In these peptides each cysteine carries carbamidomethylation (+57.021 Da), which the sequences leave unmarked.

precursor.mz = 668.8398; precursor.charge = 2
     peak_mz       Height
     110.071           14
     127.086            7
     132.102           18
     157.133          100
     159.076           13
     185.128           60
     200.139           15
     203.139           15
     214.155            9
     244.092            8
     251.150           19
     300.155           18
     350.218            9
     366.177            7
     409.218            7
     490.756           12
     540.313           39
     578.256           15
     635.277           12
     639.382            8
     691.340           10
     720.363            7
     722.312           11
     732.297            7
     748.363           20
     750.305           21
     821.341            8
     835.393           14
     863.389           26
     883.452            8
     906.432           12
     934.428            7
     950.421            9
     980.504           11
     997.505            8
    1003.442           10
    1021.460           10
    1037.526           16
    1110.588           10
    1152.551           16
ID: LADGPDEVHLSAI, very strong
Monoisotopic mass: 1335.6670 Da
Precursor error: -1.5 ppm
Intensity explained: 68%
Observed mass: 1335.665 Da
Peak annotations: 110.071 (immonium H), 132.102 (y1), 157.133 (a2), 159.076 (int(SA)), 185.128 (b2), 203.139 (y2), 244.092 (int(ADG)), 251.150 (int(HL)), 300.155 (b3), 350.218 (int(VHL)), 366.177 (int(EVH)), 409.218 (int(HLSA)), 490.756 (y9 2+), 540.313 (y5), 578.256 (int(PDEVH)), 639.382 (y6), 691.340 (int(PDEVHL)), 883.452 (y8), 906.432 (a9), 934.428 (b9), 980.504 (y9), 1037.526 (y10), 1152.551 (y11)

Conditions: Sample species: Homo sapiens. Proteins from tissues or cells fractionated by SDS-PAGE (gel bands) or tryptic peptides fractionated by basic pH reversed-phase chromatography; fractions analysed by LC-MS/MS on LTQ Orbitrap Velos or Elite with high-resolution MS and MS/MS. The sample: clinical group: histologically normal; time: adult; material: liver; extract: basic reversed-phase peptide fractionation; method: basic reversed-phase fractionation, LTQ Orbitrap Velos; fraction: 21. Precursor fragmentation: HCD.